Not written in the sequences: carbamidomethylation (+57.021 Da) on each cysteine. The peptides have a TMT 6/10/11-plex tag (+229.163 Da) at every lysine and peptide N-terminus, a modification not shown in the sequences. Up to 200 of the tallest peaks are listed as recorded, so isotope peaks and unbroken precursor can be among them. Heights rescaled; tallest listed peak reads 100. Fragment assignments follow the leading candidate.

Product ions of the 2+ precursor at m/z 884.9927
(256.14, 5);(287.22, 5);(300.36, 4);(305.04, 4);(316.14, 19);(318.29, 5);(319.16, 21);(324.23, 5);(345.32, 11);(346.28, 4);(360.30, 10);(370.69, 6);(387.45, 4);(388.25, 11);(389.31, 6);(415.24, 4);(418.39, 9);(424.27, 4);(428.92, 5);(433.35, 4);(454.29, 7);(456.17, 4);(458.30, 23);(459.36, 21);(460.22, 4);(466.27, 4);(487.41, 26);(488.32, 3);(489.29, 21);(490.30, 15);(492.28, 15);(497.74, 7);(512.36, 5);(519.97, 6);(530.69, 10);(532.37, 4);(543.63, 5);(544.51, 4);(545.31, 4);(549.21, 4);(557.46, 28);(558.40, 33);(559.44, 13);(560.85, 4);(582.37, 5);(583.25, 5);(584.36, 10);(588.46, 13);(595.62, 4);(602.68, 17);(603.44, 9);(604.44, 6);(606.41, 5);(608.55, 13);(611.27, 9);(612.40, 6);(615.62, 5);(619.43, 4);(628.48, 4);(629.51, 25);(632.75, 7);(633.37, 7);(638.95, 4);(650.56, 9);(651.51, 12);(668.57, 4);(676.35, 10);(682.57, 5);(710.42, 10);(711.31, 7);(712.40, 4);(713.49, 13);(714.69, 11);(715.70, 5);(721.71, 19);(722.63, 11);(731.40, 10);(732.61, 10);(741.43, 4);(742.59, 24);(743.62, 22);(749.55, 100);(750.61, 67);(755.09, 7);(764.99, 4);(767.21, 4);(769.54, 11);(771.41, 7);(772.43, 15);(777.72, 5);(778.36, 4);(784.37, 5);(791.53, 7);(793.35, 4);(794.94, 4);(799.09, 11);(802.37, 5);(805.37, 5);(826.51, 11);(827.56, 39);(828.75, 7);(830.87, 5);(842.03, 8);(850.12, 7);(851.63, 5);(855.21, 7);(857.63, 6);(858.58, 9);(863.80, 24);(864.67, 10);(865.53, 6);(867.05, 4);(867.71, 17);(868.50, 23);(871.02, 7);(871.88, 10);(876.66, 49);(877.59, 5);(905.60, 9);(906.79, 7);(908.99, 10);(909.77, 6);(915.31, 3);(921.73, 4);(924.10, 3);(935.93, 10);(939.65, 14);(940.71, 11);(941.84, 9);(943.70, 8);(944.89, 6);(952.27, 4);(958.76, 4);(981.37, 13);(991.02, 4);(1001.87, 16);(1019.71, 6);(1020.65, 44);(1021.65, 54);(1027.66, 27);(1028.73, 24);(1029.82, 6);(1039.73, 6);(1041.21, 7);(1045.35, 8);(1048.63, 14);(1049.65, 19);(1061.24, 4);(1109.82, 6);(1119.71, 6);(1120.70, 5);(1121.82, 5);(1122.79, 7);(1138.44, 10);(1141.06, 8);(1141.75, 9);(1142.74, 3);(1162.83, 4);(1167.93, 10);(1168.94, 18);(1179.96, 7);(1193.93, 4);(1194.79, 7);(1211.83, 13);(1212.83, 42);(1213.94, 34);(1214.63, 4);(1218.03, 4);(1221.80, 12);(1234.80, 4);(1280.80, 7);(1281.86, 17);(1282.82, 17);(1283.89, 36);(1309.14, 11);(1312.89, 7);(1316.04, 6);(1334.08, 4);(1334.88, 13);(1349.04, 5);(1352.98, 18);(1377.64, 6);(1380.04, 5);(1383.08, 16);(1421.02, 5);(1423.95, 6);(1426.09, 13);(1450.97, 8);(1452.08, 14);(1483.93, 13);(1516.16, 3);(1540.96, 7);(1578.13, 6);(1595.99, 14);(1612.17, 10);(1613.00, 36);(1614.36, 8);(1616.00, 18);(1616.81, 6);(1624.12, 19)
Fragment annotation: 650.56 -> y5 | 749.55 -> y6 | 1027.66 -> y8 | 1211.83 -> y10 | 1282.82 -> y11 | 287.22 -> b1 | 388.25 -> b2 | 487.41 -> b3 | 558.40 -> b4 | 629.51 -> b5 | 742.59 -> b6 | 905.60 -> b7 | 1020.65 -> b8 | 1119.71 -> b9 | 418.39 -> y3-H2O | 532.37 -> y4-NH3 | 1122.79 -> y9-H2O | 360.30 -> a2 | 488.32 -> b3 isotope | 559.44 -> b4 isotope
Plausible peptides: {"GTVAAIYDVTLNFR": "almost certain"}
Monoisotopic mass: 1767.9722 Da; Precursor mass error: -0.8 ppm; Explained intensity: 18%; Backbone bonds with an ion: 9 of 13; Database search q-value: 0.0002; From protein: 1-acyl-sn-glycerol-3-phosphate acyltransferase gamma (Agpat3, Q9D517); Protein positions: 220-233; Organism: Mus musculus; Order taken from the database: T10-R14

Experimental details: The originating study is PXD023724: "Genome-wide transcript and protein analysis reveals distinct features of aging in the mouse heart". Organism(s): Mus musculus. Conditions of this sample: strain: Diversity Outbred; material: heart; mixed in run: 10 mice of ages 6, 12 and 18 months, both sexes. Digestion was done with trypsin. Run on Orbitrap Fusion, fragmented with CID. The fragment scans are low resolution (about ±0.5 m/z).